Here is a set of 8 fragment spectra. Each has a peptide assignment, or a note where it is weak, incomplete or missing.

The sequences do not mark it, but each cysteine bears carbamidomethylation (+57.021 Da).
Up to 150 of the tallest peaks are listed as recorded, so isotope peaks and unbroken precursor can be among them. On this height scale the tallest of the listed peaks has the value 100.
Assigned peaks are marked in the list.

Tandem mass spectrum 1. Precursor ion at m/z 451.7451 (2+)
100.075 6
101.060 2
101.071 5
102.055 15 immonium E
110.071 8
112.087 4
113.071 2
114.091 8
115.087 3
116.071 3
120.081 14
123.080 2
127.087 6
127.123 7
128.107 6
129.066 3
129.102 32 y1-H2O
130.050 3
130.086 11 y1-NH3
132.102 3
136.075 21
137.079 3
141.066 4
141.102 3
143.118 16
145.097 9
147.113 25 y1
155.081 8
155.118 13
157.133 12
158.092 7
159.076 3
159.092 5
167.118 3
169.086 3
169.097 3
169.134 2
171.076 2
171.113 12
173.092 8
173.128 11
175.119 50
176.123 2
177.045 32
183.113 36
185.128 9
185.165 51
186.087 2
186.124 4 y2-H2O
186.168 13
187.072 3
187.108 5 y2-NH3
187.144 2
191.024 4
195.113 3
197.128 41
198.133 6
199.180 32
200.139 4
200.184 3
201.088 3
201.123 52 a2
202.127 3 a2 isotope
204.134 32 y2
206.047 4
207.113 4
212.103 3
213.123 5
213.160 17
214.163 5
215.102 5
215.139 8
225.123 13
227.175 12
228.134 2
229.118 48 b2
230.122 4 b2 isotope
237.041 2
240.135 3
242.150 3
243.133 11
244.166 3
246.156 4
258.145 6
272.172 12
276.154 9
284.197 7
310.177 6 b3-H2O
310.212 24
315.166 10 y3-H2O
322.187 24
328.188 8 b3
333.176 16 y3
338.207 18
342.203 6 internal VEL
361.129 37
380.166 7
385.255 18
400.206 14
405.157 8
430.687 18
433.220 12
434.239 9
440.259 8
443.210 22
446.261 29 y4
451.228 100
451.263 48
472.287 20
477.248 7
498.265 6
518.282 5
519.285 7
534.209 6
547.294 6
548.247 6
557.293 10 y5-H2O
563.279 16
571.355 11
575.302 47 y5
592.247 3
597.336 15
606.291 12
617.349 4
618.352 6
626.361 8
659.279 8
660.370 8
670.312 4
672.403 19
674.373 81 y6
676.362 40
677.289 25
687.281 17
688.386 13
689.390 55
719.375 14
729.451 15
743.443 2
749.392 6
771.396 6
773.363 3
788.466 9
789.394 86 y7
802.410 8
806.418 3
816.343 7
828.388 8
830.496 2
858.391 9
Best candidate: LDVELEGK (prob. 0.98)
Precursor mass error: -0.0 ppm
Matched intensity: 27%
Bond coverage: 7 of 7
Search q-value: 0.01
Order not fixed by the main ion series: none

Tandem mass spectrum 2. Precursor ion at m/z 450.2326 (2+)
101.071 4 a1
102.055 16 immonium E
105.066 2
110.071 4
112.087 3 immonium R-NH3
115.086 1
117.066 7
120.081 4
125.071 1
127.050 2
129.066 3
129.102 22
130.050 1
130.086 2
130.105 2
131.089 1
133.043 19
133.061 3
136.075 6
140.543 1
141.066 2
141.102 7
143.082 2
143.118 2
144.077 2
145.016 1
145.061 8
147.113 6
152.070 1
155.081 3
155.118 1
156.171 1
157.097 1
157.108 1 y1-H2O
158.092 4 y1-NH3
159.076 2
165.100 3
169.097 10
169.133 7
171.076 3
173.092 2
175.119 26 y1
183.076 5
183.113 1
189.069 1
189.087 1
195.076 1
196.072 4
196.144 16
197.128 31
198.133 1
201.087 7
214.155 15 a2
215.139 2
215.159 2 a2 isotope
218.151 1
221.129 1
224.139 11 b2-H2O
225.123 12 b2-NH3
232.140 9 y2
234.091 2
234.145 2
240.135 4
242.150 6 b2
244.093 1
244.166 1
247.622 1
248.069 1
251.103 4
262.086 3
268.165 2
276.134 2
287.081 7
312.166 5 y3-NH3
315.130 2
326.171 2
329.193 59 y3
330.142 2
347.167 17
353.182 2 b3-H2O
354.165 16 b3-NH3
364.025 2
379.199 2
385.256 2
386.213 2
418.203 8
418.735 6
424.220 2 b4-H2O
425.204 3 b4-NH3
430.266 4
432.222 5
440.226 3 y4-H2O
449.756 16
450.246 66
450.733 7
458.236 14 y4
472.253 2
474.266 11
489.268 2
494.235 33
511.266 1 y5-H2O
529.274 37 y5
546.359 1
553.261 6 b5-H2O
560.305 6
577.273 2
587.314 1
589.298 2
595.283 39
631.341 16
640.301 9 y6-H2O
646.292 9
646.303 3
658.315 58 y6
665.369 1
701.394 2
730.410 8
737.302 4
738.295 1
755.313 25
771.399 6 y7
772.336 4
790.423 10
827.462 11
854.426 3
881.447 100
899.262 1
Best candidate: QLEAEPGR (prob. 0.99)
Precursor mass error: -0.2 ppm
Matched intensity: 33%
Bond coverage: 7 of 7
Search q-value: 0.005
Order not fixed by the main ion series: none

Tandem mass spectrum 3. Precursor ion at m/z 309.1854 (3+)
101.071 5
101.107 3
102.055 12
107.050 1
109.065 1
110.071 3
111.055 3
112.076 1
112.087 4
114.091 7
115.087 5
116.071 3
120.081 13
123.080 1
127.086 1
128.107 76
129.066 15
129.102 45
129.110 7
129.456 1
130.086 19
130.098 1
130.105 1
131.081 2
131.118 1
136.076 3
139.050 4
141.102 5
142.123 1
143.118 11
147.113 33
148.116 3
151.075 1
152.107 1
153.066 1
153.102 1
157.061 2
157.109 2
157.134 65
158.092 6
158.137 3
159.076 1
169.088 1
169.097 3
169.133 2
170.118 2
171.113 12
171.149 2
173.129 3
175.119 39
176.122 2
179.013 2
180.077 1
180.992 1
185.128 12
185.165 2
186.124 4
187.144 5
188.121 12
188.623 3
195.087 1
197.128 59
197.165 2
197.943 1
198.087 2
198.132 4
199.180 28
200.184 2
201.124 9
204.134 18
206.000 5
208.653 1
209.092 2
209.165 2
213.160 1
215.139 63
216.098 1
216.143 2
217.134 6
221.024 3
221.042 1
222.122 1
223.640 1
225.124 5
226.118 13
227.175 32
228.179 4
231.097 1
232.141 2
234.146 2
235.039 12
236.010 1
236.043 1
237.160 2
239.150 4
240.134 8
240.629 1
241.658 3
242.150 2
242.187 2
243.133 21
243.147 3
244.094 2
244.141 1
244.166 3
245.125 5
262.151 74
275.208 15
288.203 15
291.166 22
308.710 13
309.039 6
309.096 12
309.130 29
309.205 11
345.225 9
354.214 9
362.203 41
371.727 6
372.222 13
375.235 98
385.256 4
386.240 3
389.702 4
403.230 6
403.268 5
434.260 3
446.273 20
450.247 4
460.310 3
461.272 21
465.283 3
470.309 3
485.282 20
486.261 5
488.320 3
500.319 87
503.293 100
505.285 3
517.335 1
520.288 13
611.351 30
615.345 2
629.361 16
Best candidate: not identified

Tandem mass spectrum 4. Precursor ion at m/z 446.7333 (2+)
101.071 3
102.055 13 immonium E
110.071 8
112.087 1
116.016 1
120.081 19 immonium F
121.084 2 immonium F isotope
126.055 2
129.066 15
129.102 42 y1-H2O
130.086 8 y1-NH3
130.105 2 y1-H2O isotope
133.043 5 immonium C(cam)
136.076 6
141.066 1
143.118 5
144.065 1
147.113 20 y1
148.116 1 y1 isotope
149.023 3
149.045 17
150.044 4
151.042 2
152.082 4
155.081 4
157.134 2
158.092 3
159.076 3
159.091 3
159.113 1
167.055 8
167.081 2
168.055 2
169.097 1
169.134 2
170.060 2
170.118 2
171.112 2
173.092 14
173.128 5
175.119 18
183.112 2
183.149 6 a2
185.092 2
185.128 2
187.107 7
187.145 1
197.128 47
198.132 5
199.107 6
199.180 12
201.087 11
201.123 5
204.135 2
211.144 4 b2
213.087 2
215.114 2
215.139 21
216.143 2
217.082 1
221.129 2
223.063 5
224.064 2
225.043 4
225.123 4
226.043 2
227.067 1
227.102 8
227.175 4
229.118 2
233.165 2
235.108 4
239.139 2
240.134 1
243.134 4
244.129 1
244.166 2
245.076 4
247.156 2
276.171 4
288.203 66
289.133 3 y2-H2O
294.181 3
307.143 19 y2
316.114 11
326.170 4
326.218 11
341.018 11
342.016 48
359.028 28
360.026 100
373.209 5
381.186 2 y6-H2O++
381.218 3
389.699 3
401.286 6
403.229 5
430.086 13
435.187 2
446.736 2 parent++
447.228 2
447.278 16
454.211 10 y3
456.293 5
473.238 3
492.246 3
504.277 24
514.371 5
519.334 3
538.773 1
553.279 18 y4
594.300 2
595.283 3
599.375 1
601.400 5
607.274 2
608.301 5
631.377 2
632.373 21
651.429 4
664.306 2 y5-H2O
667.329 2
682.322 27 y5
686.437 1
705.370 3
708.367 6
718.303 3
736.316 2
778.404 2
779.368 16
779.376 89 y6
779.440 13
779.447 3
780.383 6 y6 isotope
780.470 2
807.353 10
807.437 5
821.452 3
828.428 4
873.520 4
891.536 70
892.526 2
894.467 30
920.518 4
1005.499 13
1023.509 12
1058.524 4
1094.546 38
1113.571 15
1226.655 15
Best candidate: LPEVFCK (prob. 0.95)
Precursor mass error: -0.4 ppm
Matched intensity: 22%
Bond coverage: 6 of 6
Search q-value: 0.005
Order not fixed by the main ion series: none

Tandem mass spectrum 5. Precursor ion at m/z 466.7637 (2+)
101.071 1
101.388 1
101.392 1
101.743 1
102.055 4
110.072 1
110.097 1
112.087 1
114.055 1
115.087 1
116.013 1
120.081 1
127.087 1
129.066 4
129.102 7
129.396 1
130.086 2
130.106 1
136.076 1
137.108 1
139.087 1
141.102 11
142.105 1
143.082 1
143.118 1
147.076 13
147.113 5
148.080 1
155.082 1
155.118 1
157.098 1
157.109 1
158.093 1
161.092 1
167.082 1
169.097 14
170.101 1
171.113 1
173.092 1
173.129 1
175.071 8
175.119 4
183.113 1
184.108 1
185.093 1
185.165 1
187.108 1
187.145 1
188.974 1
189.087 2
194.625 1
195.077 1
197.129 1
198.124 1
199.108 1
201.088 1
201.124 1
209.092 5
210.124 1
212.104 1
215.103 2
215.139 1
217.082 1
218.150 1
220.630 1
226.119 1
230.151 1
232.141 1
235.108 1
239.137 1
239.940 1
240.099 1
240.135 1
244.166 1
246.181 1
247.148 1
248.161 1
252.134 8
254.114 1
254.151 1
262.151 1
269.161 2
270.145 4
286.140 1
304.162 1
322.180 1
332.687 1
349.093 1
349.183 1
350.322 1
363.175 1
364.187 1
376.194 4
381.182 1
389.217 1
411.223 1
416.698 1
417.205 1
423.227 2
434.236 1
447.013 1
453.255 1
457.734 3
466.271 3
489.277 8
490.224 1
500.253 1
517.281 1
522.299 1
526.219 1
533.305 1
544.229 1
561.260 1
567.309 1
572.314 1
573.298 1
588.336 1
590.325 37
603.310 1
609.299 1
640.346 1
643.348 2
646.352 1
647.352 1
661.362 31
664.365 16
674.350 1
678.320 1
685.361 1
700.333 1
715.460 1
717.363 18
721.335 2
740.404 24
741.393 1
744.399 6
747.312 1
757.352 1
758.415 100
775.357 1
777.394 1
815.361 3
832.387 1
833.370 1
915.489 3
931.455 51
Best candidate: no confident match

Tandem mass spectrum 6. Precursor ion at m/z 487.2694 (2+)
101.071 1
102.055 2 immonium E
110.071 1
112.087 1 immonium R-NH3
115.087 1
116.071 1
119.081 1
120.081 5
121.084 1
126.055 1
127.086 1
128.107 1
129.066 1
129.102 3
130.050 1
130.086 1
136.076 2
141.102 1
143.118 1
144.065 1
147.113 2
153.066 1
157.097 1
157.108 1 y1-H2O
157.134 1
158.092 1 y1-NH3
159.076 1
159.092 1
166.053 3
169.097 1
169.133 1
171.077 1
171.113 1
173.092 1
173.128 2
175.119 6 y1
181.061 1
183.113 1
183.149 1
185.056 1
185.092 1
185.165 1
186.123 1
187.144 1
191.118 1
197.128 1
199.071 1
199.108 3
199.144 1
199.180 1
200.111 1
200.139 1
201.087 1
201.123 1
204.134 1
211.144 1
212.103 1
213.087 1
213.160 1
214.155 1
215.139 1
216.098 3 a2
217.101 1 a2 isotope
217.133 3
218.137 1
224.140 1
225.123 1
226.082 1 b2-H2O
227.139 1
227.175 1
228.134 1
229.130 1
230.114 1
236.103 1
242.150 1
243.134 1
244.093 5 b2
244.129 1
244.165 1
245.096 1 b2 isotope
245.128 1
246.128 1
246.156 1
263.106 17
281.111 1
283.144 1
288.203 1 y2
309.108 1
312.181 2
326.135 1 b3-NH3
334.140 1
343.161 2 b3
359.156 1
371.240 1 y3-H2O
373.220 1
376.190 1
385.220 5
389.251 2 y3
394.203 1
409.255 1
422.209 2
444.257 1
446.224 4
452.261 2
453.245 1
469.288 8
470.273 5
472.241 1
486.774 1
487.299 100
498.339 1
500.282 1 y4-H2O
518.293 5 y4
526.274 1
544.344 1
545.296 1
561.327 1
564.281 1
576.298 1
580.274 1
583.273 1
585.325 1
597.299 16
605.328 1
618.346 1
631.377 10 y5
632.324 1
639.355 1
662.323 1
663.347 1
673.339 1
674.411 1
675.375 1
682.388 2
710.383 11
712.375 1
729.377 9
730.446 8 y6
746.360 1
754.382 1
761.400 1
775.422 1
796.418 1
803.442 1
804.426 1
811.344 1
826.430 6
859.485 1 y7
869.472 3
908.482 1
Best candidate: NEVIETLR (prob. 0.95)
Precursor mass error: +0.2 ppm
Matched intensity: 15%
Bond coverage: 7 of 7
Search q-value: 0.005
Order not fixed by the main ion series: none

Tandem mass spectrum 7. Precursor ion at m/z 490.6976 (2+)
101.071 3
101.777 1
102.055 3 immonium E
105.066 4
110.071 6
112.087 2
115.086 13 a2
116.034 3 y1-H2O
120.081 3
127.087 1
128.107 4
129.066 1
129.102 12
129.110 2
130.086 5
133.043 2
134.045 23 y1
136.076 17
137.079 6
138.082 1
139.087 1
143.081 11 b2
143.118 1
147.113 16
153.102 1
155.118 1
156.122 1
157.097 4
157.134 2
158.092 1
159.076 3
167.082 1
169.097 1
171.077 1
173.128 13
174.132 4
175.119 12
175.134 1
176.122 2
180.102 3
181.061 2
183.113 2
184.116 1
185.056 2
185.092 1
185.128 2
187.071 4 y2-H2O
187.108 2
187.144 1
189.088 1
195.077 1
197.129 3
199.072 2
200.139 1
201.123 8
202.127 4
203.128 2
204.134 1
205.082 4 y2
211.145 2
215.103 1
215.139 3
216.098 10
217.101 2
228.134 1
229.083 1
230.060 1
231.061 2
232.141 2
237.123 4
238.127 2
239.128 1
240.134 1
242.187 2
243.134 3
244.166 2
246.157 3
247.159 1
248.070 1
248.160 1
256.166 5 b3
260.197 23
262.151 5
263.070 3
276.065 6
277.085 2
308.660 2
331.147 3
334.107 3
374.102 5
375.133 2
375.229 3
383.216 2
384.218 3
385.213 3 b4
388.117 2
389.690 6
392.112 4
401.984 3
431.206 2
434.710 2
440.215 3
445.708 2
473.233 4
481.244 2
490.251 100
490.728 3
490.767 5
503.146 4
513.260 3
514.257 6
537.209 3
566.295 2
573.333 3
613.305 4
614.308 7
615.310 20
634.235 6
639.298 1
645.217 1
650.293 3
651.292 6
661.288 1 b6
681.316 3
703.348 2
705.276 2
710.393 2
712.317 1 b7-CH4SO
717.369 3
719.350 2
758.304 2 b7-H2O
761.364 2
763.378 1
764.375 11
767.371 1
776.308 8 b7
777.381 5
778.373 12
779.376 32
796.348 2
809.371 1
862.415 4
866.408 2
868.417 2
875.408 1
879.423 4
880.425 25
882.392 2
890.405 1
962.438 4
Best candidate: AALEEM[Oxidation]DAD (prob. 0.85)
Precursor mass error: +0.2 ppm
Matched intensity: 12%
Bond coverage: 6 of 8
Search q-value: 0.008
Order not fixed by the main ion series: E5-M6

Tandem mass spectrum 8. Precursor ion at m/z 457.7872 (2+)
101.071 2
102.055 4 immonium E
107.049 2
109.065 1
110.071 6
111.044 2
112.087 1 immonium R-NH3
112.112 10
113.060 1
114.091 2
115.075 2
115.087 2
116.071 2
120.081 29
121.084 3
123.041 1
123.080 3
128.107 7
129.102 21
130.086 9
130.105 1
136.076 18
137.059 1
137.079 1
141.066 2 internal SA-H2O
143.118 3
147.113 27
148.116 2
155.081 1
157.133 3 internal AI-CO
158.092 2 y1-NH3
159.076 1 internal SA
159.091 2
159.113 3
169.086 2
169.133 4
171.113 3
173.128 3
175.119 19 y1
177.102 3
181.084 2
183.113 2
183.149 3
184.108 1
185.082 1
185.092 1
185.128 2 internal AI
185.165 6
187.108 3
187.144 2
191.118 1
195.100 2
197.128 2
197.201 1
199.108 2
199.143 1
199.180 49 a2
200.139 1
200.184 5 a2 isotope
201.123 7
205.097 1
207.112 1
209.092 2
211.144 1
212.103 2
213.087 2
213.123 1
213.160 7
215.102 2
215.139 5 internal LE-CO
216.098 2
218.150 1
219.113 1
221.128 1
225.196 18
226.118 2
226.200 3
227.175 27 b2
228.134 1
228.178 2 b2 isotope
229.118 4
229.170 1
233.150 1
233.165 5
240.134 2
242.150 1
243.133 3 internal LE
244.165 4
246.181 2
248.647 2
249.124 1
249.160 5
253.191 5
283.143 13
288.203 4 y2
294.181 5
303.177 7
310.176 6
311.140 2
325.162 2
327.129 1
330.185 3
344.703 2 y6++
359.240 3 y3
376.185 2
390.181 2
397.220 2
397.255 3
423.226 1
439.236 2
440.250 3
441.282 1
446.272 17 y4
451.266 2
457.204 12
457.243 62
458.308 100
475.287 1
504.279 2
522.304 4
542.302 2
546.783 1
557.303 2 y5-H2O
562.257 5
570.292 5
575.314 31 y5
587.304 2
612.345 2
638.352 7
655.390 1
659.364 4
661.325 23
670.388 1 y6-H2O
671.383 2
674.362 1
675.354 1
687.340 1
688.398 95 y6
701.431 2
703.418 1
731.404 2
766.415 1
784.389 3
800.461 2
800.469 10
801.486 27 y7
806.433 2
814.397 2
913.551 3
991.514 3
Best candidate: ILLESAIR (prob. 0.98)
Precursor mass error: +0.2 ppm
Matched intensity: 33%
Bond coverage: 7 of 7
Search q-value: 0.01
Order not fixed by the main ion series: none

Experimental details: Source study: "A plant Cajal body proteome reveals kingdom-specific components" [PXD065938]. Sample origin: Nicotiana benthamiana. Peptides were produced with trypsin as the protease. Multiply charged fragments may be listed at their singly charged m/z, since the data were charge-deconvoluted.